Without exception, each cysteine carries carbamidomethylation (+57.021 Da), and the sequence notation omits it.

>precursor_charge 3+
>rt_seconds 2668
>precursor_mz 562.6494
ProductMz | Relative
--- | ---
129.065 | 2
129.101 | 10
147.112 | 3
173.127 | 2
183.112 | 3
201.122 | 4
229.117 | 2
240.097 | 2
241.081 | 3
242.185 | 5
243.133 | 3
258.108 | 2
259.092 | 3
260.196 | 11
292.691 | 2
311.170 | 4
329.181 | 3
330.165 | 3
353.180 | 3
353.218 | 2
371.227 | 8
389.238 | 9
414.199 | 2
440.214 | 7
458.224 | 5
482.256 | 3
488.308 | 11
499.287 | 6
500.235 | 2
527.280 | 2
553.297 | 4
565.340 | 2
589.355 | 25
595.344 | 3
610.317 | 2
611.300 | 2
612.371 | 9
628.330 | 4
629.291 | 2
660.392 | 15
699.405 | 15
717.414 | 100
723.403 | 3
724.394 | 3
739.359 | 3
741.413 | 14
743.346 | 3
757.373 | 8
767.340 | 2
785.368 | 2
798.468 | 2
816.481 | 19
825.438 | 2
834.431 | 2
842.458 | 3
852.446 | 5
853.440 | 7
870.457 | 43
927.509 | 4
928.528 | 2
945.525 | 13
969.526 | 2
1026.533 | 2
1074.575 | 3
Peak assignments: [(147.11, "y1 +K"), (260.20, "y2 +L"), (389.24, "y3 +E"), (488.31, "y4 +V"), (589.36, "y5 +T"), (660.39, "y6 +A"), (717.41, "y7 +G"), (816.48, "y8 +V"), (945.53, "y9 +E"), (1074.58, "y10 +E"), (242.19, "b2 +LK"), (371.23, "b3 +E"), (499.29, "b4 +Q"), (612.37, "b5 +L"), (741.41, "b6 +E"), (870.46, "b7 +E"), (969.53, "b8 +V"), (129.10, "y1-H2O"), (699.41, "y7-H2O"), (798.47, "y8-H2O"), (927.51, "y9-H2O"), (353.22, "b3-H2O"), (482.26, "b4-NH3"), (595.34, "b5-NH3"), (723.40, "b6-H2O"), (724.39, "b6-NH3"), (852.45, "b7-H2O"), (842.46, "a7"), (129.07, "internal GA"), (173.13, "internal TV-CO"), (183.11, "internal TV-H2O"), (201.12, "internal TV"), (229.12, "internal EV"), (240.10, "internal EQ-H2O"), (241.08, "internal EE-H2O"), (243.13, "internal LE"), (258.11, "internal EQ"), (259.09, "internal EE"), (329.18, "internal VGAT"), (330.17, "internal TVE"), (500.24, "internal EQLE")]
Best candidate: LKEQLEEVGATVELK 0.99
PTMs: none; Formula: C74H128N18O26; Monoisotopic mass: 1684.9247 Da; Precursor mass error: +1.0 ppm; Matched intensity: 84%; Bonds covered: 13 of 14; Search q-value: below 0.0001; Protein: Large ribosomal subunit protein bL12 (rplL, P66061); Position in protein: 108-122; Observed mass: 1684.926 Da; Residues the ladder does not order: L1-K2

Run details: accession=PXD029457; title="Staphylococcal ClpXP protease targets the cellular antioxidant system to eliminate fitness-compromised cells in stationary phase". The biological material was derived from Staphylococcus aureus. Digestion protease: trypsin. Run on Orbitrap Fusion Lumos.